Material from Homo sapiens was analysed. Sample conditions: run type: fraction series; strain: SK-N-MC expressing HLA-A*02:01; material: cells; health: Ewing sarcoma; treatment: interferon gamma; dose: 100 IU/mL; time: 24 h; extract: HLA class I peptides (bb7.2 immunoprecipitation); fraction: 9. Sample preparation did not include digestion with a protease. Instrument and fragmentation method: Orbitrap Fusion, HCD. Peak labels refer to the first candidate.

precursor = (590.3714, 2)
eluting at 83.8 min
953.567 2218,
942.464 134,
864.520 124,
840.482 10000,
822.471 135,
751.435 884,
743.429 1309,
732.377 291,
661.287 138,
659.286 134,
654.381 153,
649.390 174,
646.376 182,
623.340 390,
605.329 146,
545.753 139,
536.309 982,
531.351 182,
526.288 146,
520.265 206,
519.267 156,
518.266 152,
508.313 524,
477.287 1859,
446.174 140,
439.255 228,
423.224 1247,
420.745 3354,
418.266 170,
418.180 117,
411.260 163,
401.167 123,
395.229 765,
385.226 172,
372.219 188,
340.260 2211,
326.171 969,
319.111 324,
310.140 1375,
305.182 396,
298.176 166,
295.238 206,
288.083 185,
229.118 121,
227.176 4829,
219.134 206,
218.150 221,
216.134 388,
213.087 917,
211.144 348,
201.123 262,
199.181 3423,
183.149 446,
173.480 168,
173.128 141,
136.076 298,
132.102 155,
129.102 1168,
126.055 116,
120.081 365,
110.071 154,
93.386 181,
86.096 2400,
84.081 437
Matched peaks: 84.081 immonium K-NH3, 86.096 immonium L/I, 183.149 internal-LP-CO, 199.181 a2, 201.123 y2-NH3, 211.144 internal-LP, 213.087 internal-PD, 216.134 internal-SK, 218.150 y2, 227.176 b2, 229.118 internal-DI, 305.182 y3, 310.140 internal-PPD, 326.171 internal-PDI, 340.260 b3, 372.219 y7²⁺, 418.266 y4, 420.745 y8²⁺, 423.224 internal-LPPD, 439.255 internal-PDII, 477.287 y9²⁺, 526.288 internal-PDIIS, 531.351 y5, 536.309 internal-PPDII, 623.340 internal-PPDIIS, 646.376 y6, 649.390 b6, 654.381 internal-PDIISK, 743.429 y7, 822.471 y8-H2O, 840.482 y8, 953.567 y9
Top candidate: LLLPPDIISKA
Conf.: 99%
Other possibilities: n/a
Formula: C56H98N12O15
Error: +0.7 ppm
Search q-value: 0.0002
Source protein: Zinc finger protein 318 (ZNF318, Q5VUA4)
Protein positions: 1399-1409